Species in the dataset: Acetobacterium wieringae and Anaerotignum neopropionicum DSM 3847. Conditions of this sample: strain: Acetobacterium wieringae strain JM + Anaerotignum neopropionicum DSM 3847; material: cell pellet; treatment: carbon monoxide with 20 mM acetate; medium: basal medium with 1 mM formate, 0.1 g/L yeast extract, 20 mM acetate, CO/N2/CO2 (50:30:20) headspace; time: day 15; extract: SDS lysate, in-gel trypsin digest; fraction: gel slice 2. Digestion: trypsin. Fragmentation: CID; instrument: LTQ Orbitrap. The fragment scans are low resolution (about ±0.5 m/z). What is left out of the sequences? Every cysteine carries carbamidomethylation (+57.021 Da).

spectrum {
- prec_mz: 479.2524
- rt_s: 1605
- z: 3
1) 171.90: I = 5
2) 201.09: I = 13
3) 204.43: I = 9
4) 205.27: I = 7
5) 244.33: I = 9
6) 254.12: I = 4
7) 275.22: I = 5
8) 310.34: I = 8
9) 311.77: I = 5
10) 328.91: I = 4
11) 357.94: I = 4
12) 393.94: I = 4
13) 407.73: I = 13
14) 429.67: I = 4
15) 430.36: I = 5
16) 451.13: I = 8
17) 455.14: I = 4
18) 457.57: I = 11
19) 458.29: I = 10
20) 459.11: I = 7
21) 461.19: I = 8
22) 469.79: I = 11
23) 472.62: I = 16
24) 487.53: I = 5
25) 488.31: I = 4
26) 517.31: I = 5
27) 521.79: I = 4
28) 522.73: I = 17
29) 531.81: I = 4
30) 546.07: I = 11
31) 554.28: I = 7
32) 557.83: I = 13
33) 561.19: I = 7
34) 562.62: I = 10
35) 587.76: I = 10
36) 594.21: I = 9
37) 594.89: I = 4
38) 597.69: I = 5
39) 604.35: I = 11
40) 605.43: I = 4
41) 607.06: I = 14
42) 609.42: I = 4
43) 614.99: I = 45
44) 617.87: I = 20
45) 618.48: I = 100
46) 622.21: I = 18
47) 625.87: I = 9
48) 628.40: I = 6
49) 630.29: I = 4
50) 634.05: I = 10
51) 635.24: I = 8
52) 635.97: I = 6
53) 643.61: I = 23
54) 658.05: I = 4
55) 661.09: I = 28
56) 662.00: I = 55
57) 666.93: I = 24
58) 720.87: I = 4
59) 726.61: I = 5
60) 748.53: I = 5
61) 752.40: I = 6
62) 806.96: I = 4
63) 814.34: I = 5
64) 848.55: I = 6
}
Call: LSDADKAIFEAAGK
Est. probability: 0.99
Elemental formula: C63H102N16O22; Calculated monoisotopic mass: 1434.7355 Da; Precursor error: -0.1 ppm; Explained intensity: 35%; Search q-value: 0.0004; Protein match: 2,3-diketo-L-gulonate-binding periplasmic protein YiaO (yiaO_4, A0A136WDE6); Organism: Anaerotignum neopropionicum
Fragment assignments:
275.22  y3
622.21  y6
618.48  y12^2
662.00  y13^2
201.09  b2
630.29  b6
814.34  b8
407.73  b8^2
546.07  b10^2
458.29  y5-NH3
604.35  y6-H2O
605.43  y6-H2O 13C